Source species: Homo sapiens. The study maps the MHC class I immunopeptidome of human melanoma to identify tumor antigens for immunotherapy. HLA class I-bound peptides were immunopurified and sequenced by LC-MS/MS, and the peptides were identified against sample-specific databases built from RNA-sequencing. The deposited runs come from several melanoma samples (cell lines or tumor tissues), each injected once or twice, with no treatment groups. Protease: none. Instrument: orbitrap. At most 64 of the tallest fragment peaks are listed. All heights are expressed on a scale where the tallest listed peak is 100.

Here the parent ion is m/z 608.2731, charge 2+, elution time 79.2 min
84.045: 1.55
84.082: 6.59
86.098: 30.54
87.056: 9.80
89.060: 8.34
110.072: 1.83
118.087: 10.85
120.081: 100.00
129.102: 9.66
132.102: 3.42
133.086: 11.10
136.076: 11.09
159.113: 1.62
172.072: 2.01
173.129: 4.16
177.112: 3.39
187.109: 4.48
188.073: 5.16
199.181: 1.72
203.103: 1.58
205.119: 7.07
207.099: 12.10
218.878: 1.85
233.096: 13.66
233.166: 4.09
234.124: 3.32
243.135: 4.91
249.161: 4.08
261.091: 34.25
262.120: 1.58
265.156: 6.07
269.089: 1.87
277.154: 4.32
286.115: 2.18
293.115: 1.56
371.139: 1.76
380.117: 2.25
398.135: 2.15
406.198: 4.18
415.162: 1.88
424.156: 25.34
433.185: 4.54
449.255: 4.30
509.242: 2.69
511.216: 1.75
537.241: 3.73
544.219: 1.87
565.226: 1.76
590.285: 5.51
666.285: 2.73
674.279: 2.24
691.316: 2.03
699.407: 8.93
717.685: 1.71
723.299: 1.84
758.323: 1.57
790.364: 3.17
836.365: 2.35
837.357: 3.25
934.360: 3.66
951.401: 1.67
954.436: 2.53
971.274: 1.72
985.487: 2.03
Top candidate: MEYLEGNNFV (confidence 0.99)
Modified residues: none
Molecular formula: C54H78N12O18S
Precursor error: +3.2 ppm
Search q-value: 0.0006
Protein: Tyrosine-protein kinase CSK (CSK, P41240)
Taxon: Homo sapiens
Neutral mass: 1214.532 Da
Stretches of unproven order: M1-E2
Peak assignments:
84.045: 1.55 (E-H2O immonium)
84.082: 6.59 (unassigned)
86.098: 30.54 (L/I immonium)
87.056: 9.80 (N immonium)
89.060: 8.34 (unassigned)
110.072: 1.83 (unassigned)
118.087: 10.85 (y1)
120.081: 100.00 (F immonium)
129.102: 9.66 (unassigned)
132.102: 3.42 (unassigned)
133.086: 11.10 (unassigned)
136.076: 11.09 (Y immonium)
159.113: 1.62 (unassigned)
172.072: 2.01 (internal GN)
173.129: 4.16 (unassigned)
177.112: 3.39 (unassigned)
187.109: 4.48 (unassigned)
188.073: 5.16 (unassigned)
199.181: 1.72 (unassigned)
203.103: 1.58 (unassigned)
205.119: 7.07 (unassigned)
207.099: 12.10 (unassigned)
218.878: 1.85 (unassigned)
233.096: 13.66 (a2)
233.166: 4.09 (unassigned)
234.124: 3.32 (internal NF-CO)
243.135: 4.91 (internal LE)
249.161: 4.08 (internal YL-CO)
261.091: 34.25 (b2)
262.120: 1.58 (internal NF)
265.156: 6.07 (y2)
269.089: 1.87 (unassigned)
277.154: 4.32 (internal YL)
286.115: 2.18 (internal GNN)
293.115: 1.56 (internal EY)
371.139: 1.76 (unassigned)
380.117: 2.25 (unassigned)
398.135: 2.15 (unassigned)
406.198: 4.18 (internal EYL)
415.162: 1.88 (internal EGNN)
424.156: 25.34 (b3)
433.185: 4.54 (internal GNNF)
449.255: 4.30 (unassigned)
509.242: 2.69 (a4)
511.216: 1.75 (unassigned)
537.241: 3.73 (b4)
544.219: 1.87 (unassigned)
565.226: 1.76 (unassigned)
590.285: 5.51 (unassigned)
666.285: 2.73 (b5)
674.279: 2.24 (unassigned)
691.316: 2.03 (unassigned)
699.407: 8.93 (unassigned)
717.685: 1.71 (unassigned)
723.299: 1.84 (b6)
758.323: 1.57 (unassigned)
790.364: 3.17 (unassigned)
836.365: 2.35 (unassigned)
837.357: 3.25 (b7)
934.360: 3.66 (b8-NH3)
951.401: 1.67 (b8)
954.436: 2.53 (unassigned)
971.274: 1.72 (unassigned)
985.487: 2.03 (unassigned)